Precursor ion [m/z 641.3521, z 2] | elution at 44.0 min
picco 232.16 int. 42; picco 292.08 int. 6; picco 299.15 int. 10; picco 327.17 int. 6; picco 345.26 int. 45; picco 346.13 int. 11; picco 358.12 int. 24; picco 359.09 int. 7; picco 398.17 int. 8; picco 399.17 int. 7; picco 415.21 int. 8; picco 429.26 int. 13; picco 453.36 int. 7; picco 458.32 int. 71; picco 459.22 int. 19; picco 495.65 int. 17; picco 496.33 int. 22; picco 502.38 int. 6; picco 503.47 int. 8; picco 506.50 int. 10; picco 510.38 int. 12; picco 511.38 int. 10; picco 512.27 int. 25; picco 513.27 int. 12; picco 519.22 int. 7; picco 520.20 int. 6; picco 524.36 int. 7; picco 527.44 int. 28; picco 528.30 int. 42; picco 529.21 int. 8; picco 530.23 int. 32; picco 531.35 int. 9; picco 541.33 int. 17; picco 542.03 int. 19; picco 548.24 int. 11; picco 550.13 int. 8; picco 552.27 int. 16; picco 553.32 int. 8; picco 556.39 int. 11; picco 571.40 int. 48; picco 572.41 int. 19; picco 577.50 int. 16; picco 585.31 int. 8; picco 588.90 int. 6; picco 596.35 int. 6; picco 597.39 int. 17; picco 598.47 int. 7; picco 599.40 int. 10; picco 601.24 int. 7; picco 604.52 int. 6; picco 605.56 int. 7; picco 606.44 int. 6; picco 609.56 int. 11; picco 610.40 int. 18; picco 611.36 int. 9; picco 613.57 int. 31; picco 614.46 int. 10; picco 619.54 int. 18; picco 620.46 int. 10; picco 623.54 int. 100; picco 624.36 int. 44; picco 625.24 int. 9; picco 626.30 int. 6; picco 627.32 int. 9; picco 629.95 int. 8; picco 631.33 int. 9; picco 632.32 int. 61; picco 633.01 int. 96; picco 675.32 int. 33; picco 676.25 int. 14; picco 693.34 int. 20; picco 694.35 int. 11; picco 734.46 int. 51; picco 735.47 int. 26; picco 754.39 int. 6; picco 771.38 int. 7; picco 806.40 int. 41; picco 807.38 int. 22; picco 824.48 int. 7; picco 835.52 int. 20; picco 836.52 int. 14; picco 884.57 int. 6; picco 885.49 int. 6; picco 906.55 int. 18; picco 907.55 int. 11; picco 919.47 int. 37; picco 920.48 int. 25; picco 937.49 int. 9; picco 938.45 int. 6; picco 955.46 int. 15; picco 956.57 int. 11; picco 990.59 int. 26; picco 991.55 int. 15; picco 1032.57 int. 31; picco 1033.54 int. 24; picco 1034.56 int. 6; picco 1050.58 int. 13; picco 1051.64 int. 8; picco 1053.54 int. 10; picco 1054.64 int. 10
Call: EVM[Oxidation]ATYILLGR
Conf.: 0.99
Modifications: oxidation on M3
Chemical formula: C57H96N14O17S
Matched intensity: 46%
Bond coverage: 8 of 10
Measured neutral mass: 1280.690 Da
Specificity: one end was not made by the enzyme
Residues whose order the peaks leave open: E1-V2, G10-R11
Labelled peaks:
mz,ion
232.16,y2
327.17,y3-H2O
345.26,y3
358.12,b3-H2O
359.09,b3-H2O iso1
429.26,b4-H2O
458.32,y4
459.22,y4 iso1
527.44,y9^2+
530.23,b5-H2O
531.35,b5-H2O iso1
548.24,b5
571.40,y5
572.41,y5 iso1
632.32,prec-H2O^2+
693.34,b6-H2O
694.35,b6-H2O iso1
734.46,y6
735.47,y6 iso1
806.40,b7-H2O
807.38,b7-H2O iso1
824.48,b7
835.52,y7
906.55,y8
907.55,y8 iso1
919.47,b8-H2O
920.48,b8-H2O iso1
937.49,b8
938.45,b8 iso1
1032.57,b9-H2O
1033.54,b9-H2O iso1
1050.58,b9
1051.64,b9 iso1
1053.54,y9

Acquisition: Conditions of this sample: run type: standard; material: synthetic tryptic peptide pool. Spectra were recorded on Orbitrap Fusion ETD using CID fragmentation. Fragment m/z values are accurate only to about 0.5. The sample consists of synthetic peptides.